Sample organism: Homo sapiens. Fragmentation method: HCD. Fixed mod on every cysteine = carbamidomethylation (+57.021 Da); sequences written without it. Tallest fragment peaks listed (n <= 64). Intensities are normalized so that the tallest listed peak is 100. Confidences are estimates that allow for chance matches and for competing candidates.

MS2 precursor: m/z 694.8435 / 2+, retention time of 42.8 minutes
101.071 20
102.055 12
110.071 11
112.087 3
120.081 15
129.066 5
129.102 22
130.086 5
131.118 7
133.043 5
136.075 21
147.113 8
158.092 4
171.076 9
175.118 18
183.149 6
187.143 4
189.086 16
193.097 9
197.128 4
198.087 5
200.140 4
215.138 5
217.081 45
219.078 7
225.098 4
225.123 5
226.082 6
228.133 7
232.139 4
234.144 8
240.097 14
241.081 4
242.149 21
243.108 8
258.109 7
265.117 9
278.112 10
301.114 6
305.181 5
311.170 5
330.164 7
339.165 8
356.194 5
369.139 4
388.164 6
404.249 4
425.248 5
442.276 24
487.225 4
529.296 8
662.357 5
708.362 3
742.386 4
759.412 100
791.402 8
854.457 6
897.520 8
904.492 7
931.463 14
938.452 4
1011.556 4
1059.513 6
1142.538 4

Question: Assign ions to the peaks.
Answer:
y1 +R: 175.118
y2 +G: 232.139
y4 +PL: 442.276
y6 +GY: 662.357
y7 +P: 759.412
y9 +GD: 931.463
y10 +Q: 1059.513
b2 +SE: 217.081
b3 +L: 330.164
y1-NH3: 158.092
y4-NH3: 425.248
y7-NH3: 742.386
a2: 189.086
internal LQ: 242.149
internal QGD: 301.114
immonium Q: 101.071
immonium E: 102.055
immonium R-NH3: 112.087
immonium Y: 136.075

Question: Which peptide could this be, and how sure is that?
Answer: {"SELQGDPGYPLGR": "almost certain, 99%"}

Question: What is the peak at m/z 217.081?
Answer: The peak at m/z 217.081 is the ion b2, which here means the first 2 residues (SE), charge 1+.